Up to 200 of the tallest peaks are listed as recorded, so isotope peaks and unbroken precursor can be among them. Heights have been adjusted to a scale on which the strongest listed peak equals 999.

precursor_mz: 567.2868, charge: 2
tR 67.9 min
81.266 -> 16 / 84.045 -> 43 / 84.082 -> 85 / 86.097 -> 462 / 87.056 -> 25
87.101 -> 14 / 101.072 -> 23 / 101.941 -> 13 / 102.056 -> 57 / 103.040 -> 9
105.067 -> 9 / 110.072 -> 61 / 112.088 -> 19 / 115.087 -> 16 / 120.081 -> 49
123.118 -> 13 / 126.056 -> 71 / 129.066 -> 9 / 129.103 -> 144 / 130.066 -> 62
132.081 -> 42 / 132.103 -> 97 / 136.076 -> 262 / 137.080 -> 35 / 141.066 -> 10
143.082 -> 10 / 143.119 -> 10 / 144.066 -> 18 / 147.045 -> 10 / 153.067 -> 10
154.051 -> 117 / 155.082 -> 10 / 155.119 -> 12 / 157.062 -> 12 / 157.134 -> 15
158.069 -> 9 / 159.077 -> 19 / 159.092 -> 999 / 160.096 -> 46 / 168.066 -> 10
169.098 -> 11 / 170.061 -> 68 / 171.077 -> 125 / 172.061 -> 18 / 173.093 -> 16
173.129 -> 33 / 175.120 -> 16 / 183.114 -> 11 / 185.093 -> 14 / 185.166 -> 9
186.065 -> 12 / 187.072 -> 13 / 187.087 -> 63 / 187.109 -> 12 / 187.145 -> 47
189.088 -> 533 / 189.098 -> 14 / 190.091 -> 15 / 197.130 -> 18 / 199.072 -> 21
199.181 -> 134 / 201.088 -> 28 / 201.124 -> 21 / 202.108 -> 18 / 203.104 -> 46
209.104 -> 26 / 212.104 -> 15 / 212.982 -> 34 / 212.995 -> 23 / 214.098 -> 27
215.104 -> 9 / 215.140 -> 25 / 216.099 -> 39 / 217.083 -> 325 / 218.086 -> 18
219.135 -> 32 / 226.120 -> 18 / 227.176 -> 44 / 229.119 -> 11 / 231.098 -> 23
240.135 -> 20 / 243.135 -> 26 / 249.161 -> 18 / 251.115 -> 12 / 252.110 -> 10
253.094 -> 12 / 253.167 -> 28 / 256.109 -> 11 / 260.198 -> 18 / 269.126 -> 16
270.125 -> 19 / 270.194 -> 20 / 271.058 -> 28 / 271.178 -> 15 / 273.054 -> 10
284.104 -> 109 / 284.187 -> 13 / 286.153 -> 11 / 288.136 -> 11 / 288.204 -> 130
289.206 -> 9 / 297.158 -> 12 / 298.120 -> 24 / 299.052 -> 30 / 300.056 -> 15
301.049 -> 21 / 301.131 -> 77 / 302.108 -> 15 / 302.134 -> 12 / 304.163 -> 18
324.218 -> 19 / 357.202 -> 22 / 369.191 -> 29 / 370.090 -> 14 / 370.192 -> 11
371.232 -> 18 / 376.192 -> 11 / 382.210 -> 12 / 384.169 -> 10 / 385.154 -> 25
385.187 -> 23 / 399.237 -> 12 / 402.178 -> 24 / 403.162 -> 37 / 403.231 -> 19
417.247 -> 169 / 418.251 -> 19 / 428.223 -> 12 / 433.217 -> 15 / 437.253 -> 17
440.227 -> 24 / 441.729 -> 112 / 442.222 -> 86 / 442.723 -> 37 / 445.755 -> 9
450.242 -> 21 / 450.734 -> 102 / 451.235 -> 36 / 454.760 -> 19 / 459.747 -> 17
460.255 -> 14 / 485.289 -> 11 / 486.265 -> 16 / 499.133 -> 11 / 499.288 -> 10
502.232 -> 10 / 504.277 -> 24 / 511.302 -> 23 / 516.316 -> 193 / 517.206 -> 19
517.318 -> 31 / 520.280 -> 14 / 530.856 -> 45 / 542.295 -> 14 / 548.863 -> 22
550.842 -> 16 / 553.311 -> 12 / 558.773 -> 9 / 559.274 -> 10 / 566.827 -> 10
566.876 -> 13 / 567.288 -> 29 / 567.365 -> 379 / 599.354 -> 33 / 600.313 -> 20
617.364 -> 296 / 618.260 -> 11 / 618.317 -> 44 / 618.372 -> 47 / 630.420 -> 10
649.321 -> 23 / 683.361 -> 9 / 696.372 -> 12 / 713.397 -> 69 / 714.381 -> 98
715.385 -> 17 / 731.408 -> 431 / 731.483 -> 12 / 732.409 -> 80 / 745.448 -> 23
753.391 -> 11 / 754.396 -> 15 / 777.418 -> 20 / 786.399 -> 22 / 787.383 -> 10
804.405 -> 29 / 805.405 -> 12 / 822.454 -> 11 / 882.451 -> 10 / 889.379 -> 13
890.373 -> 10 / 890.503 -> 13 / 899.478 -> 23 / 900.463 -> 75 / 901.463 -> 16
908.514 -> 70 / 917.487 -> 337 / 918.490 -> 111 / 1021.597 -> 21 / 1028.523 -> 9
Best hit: SEWNTVERL - 99%
Mods: none
Molecular formula: C49H76N14O17
Cleavages seen: 7 of 8
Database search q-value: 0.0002
Measured neutral mass: 1132.559 Da
Order not fixed by the main ion series: S1-E2
Fragment ions: y1 = 132.10; y2 = 288.20; y3 = 417.25; y4 = 516.32; y5 = 617.36; y6 = 731.41; y7 = 917.49; b2 = 217.08; b3 = 403.16; b4 = 517.21; b5 = 618.26; y2-H2O = 270.19; y2-NH3 = 271.18; y3-H2O = 399.24; y4-NH3 = 499.29; y5-H2O = 599.35; y6-H2O = 713.40; y6-NH3 = 714.38; y6-H2O^2 = 357.20; y7-H2O = 899.48; y7-NH3 = 900.46; y7-H2O^2 = 450.24; y7-NH3^2 = 450.73; y8-H2O = 1028.52; b2-H2O = 199.07; b3-H2O = 385.15; a2 = 189.09; precursor-NH3^2 = 558.77; precursor^2 = 567.29; int(TV-CO) = 173.13; int(TV-H2O) = 183.11; int(TV) = 201.12; int(NT) = 216.10; int(VE) = 229.12; int(ER) = 286.15; int(WN) = 301.13; int(WNT-H2O) = 384.17; int(WNT) = 402.18; imm(E-H2O) = 84.05; imm(L/I) = 86.10; imm(N) = 87.06; imm(E) = 102.06; imm(R-NH3) = 112.09; imm(W) = 159.09; imm(L/I) iso1 = 87.10; imm(W) iso1 = 160.10; a2 iso1 = 190.09; b2 iso1 = 218.09; y2 iso1 = 289.21; int(WN) iso1 = 302.13; y3 iso1 = 418.25; y7-NH3^2 iso1 = 451.24; y4 iso1 = 517.32; precursor-NH3^2 iso1 = 559.27; y5 iso1 = 618.37; y6-NH3 iso1 = 715.39; y6 iso1 = 732.41; y7-NH3 iso1 = 901.46; y7 iso1 = 918.49

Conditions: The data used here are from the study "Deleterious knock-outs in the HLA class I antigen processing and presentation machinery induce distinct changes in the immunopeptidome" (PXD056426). Material from Homo sapiens was analysed. The sample: strain: HAP1; material: cultured cells; extract: HLA class I immunopeptides (W6/32 immunoprecipitation). No protease was used to prepare these peptides. Fragment spectra were generated by HCD and measured on Q Exactive HF.